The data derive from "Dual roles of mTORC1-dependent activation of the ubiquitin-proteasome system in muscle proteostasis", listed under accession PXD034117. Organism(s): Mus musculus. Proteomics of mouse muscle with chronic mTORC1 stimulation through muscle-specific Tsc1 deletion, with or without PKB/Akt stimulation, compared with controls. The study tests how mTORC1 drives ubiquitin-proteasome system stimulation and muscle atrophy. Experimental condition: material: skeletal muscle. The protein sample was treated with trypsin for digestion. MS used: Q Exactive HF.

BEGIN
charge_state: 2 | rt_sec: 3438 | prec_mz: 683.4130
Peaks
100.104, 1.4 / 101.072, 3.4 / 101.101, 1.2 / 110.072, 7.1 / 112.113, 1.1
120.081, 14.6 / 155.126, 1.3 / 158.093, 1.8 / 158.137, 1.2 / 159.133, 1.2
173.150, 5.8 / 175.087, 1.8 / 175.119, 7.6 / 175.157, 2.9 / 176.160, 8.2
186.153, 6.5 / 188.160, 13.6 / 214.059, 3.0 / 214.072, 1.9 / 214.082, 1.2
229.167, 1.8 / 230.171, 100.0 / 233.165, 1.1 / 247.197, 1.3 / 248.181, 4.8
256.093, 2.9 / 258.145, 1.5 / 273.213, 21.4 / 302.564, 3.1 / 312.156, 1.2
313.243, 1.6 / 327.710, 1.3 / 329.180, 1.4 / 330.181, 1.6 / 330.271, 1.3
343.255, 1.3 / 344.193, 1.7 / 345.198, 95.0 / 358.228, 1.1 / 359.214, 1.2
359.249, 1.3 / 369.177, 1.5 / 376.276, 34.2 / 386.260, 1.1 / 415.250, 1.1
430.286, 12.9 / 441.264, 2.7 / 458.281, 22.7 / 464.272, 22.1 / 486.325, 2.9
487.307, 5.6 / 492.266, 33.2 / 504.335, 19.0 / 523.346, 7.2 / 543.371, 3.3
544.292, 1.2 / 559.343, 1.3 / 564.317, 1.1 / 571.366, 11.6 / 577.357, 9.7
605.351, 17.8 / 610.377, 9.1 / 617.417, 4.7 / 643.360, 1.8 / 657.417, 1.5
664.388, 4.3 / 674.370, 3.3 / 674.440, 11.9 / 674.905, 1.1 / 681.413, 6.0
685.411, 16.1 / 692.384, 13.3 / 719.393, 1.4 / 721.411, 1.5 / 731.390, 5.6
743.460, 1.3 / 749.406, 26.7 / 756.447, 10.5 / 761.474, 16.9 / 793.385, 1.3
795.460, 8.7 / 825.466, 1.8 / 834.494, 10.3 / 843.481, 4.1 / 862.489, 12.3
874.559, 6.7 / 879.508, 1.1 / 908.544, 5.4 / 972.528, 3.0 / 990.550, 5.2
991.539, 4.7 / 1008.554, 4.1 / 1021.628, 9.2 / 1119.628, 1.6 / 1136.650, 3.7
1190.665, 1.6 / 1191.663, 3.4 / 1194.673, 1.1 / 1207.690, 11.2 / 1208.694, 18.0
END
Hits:
- (tmt)-DFLSGIQK(tmt) - almost certain, 99%
Calculated monoisotopic mass: 1364.8069 Da
Error: +3.3 ppm
Explained intensity: 62%
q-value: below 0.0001
Source protein: Phosphatidylinositol 3,4,5-trisphosphate 5-phosphatase 2 (Inppl1, Q6P549)
Residues: 273-280
Precursor neutral mass: 1364.811 Da
Order taken from the database: none
Fragment annotation: {"imm Q": 101.07, "imm F": 120.08, "tag ion": 230.17, "LSG internal": 258.15, "b1+": 345.20, "y1-NH3+": 359.25, "y1+": 376.28, "a2+": 464.27, "y2-H2O+": 486.33, "y2-NH3+": 487.31, "b2+": 492.27, "y2+": 504.34, "a3+": 577.36, "b3+": 605.35, "y3+": 617.42, "y4-NH3+": 657.42, "a4+": 664.39, "b4-H2O+": 674.37, "y4+": 674.44, "p-NH3++": 674.91, "b4+": 692.38, "a5+": 721.41, "b5-H2O+": 731.39, "y5-H2O+": 743.46, "b5+": 749.41, "y5+": 761.47, "a6+": 834.49, "b6+": 862.49, "y6+": 874.56, "b7+": 990.55, "y7+": 1021.63}